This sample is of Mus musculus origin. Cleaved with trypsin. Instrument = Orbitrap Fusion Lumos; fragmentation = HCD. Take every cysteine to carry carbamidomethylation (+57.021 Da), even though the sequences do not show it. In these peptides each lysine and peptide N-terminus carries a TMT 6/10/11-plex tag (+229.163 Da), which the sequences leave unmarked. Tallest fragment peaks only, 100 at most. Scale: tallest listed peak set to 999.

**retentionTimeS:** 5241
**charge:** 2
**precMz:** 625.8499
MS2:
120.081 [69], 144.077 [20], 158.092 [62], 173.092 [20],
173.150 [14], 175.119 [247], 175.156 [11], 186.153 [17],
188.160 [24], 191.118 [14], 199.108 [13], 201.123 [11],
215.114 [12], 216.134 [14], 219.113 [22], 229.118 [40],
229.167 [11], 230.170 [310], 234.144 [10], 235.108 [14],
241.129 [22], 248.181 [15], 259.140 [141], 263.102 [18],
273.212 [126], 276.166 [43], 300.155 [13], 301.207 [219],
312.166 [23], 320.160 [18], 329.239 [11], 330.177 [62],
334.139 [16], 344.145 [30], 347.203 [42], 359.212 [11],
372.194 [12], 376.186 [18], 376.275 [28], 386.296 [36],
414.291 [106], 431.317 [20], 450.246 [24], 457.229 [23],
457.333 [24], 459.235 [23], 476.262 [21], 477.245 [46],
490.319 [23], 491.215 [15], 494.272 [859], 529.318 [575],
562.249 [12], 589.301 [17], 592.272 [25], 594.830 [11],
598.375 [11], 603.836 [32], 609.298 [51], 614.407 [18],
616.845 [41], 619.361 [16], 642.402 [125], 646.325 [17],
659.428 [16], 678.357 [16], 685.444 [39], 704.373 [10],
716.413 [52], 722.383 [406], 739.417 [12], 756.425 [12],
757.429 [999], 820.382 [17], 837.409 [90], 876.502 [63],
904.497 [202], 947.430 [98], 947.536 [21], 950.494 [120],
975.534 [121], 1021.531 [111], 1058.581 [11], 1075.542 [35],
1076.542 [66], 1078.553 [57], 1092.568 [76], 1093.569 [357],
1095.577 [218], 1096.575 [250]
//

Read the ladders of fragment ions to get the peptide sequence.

Precursor record: m/z 625.8499 | charge 2+ | neutral mass 1249.685 Da.

y series, C-terminal end first, starting from the mass of water plus a proton (19.018):
y1 175.119: +156.101 = R
y2 276.166: +101.047 = T
y3 347.203: +71.037 = A
y4 494.272: +147.069 = F
y5 609.298: +115.026 = D
y6 722.383: +113.085 = L/I
y7 837.409: +115.026 = D
y8 950.494: +113.085 = L/I
Delta mass, final y ion to intact peptide (MH+): 300.20 = A with the terminal +229.16

b series, N-terminal residue first, counted from a proton (1.007):
b1 301.207: +300.200 = A with the terminal +229.16
b2 414.291: +113.084 = L/I
b3 529.318: +115.027 = D
b4 642.402: +113.084 = L/I
b5 757.429: +115.027 = D
b6 904.497: +147.068 = F
b7 975.534: +71.037 = A
Between the last b ion and the whole peptide (MH+ - H2O): 257.15 = maybe R + T; order not shown

The peptide comes out as ALDIDFATR, calculated mass 1249.687 Da. Caveat: nothing in these steps tells L from I.

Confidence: firm, 99%
Peak annotations: 120.081 is immonium F; 158.092 is y1-NH3+; 173.092 is internal AT; 175.119 is y1+; 191.118 is internal FA-CO; 201.123 is internal LD-CO; 219.113 is internal FA; 229.118 is internal LD; 230.170 is intact tag; 235.108 is internal DF-CO; 259.140 is y2-NH3+; 263.102 is internal DF; 273.212 is a1+; 276.166 is y2+; 301.207 is b1+; 320.160 is internal FAT; 330.177 is y3-NH3+; 334.139 is internal DFA; 344.145 is internal DID; 347.203 is y3+; 376.186 is internal IDF; 386.296 is a2+; 414.291 is b2+; 457.229 is internal LDID; 476.262 is y4-H2O+; 477.245 is y4-NH3+; 491.215 is internal DIDF; 494.272 is y4+; 529.318 is b3+; 592.272 is y5-NH3+; 609.298 is y5+; 614.407 is a4+; 616.845 is prec-H2O++; 642.402 is b4+; 704.373 is y6-H2O+; 722.383 is y6+; 739.417 is b5-H2O+; 757.429 is b5+; 820.382 is y7-NH3+; 837.409 is y7+; 876.502 is a6+; 904.497 is b6+; 947.536 is a7+; 950.494 is y8+; 975.534 is b7+